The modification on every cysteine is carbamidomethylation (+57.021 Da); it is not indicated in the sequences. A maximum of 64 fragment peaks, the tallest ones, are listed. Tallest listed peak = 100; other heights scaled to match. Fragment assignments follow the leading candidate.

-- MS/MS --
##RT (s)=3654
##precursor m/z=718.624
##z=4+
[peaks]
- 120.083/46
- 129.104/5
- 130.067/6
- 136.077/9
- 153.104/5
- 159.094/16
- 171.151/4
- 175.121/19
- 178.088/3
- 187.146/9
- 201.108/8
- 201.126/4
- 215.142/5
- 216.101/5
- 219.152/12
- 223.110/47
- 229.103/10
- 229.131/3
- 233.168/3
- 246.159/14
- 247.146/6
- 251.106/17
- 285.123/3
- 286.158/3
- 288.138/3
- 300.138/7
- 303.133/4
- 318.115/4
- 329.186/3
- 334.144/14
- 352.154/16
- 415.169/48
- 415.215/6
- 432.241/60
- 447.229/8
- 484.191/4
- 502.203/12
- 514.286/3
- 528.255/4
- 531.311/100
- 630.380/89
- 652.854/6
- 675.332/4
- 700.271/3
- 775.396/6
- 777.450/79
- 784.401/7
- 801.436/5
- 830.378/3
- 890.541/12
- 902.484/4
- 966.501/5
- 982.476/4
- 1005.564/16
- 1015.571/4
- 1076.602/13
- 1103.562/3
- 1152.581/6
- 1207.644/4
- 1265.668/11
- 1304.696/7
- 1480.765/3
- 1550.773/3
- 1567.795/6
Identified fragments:
175.12 y1+ +R
246.16 y2+ +A
432.24 y3+ +W
531.31 y4+ +V
630.38 y5+ +V
777.45 y6+ +F
890.54 y7+ +L
1005.56 y8+ +D
1076.60 y9+ +A
1207.64 y10+ +M
1304.70 y11+ +P
652.85 y11++
251.11 b2+ +SY
352.15 b3+ +T
966.50 b9+
1152.58 b10+ +W
1265.67 b11+ +I
1480.77 b13+ +TN
1567.80 b14+ +S
784.40 b14++
229.13 y2-NH3+
415.22 y3-NH3+
514.29 y4-NH3+
334.14 b3-H2O+
447.23 b4-H2O+
1550.77 b14-NH3+
775.40 b14-H2O++
982.48 b18-H2O++
223.11 a2+
187.15 internal TL-CO
201.11 internal PM-CO
215.14 internal TL
216.10 internal TN
219.15 internal FV-CO
229.10 internal PM
247.15 internal FV
285.12 internal TNS-H2O
286.16 internal VW
288.14 internal TW
303.13 internal TNS
318.12 internal MAD
329.19 internal TLN
415.17 internal PMAD
528.26 internal PMADL
120.08 immonium F
136.08 immonium Y
159.09 immonium W
Leading candidate: SYTLNGTKTWITNSPMADLFVVWAR (confidence 99%)
Modified residues: none
Intensity explained: 91%
Bonds covered: 17 of 24
From protein: Glutaryl-CoA dehydrogenase, mitochondrial (GCDH, Q92947)
Protein positions: 203-227
Neutral mass: 2870.467 Da

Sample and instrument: Species: Homo sapiens. The digestion used trypsin. The peptide ions were fragmented by HCD.